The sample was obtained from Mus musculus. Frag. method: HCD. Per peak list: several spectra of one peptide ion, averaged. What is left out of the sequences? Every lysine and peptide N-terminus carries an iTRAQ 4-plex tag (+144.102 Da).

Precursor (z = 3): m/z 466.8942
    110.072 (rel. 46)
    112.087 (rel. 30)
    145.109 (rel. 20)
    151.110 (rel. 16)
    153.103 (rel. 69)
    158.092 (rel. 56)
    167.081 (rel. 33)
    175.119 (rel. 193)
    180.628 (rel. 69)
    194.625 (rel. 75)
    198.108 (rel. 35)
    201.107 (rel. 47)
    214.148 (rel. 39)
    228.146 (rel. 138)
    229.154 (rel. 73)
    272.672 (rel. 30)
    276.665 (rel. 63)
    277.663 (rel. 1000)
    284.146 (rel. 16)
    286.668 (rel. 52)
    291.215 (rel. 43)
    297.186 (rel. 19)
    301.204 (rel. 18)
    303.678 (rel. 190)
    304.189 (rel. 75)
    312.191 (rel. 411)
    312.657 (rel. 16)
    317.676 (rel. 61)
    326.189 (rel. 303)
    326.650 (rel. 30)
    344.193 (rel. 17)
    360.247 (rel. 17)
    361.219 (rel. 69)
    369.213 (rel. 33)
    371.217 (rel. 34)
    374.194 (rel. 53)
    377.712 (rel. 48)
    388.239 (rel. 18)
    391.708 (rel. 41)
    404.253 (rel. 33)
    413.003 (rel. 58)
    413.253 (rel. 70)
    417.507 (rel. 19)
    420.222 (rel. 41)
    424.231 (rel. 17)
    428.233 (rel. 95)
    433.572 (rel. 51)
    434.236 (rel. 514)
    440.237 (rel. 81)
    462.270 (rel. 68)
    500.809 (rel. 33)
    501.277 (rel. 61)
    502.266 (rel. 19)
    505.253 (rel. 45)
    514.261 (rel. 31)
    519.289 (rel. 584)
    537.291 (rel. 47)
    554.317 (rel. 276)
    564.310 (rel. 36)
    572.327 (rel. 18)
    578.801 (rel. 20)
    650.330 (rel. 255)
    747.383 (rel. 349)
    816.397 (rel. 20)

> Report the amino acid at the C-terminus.
R, arginine.

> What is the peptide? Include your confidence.
RSPS[Phospho]PMGTSVR (prob. 0.99)

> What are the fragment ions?
b4-H3PO4²⁺ 277.66
y5 519.29
p-H3PO4³⁺ 434.24
y7 747.38
b5-H3PO4²⁺ 326.19
b4-H3PO4 554.32
y6 650.33
y1 175.12
b2²⁺ 194.63
y3 361.22
y4 462.27
y5-H2O 501.28
y1-NH3 158.09
y7²⁺ 374.19
b6-H3PO4²⁺ 391.71
b7-H3PO4²⁺ 420.22
b2-NH3 371.22
b9-H3PO4²⁺ 514.26
R-NH3 immonium 112.09
b4²⁺ 326.65
y8-H3PO4 816.40
whole tag 145.11
y5-NH3 502.27
b2 388.24
y3-NH3 344.19
a2 360.25
b1²⁺ 151.11

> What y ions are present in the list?
y1, y3, y4, y5, y6 and y7.

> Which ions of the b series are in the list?
b1, b2 and b4.

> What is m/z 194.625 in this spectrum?
The ion b2²⁺ accounts for m/z 194.625: the first 2 residues (RS), charge 2+.

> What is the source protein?
Pleckstrin homology-like domain family B member 2 (Phldb2, Q8K1N2), residues 70 to 80.